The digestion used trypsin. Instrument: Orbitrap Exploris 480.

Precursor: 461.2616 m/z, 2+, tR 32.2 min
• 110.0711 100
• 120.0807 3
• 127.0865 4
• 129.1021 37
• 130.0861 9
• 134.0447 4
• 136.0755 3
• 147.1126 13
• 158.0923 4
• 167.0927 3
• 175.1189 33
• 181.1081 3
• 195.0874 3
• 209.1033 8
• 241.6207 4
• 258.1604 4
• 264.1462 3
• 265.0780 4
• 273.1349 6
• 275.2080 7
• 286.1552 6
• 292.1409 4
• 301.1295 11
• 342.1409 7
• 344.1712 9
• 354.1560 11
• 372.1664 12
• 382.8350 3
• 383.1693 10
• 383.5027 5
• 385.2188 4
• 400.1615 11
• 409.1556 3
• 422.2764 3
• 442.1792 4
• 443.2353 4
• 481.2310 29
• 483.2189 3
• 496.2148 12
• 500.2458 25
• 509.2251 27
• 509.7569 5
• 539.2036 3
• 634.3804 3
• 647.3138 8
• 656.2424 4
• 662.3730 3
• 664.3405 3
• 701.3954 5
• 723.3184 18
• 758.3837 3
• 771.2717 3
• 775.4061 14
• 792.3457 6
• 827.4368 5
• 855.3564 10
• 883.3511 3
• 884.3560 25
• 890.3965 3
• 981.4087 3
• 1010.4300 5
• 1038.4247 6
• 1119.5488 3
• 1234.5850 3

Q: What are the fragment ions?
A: y1 = 147.1126; y2 = 275.2080; y3 = 422.2764; b3 = 385.2188; b4 = 500.2458; b5 = 647.3138; b6 = 775.4061; y1-H2O = 129.1021; y1-NH3 = 130.0861; b4-NH3 = 483.2189; b4-H2O++ = 241.6207; b6-NH3 = 758.3837; imm F = 120.0807

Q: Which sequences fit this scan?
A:
#1 RIDDFKK	fairly confident

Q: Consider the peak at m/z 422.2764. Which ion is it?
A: What appears at m/z 422.2764 is y3, namely the last 3 residues (FKK), charge 1+.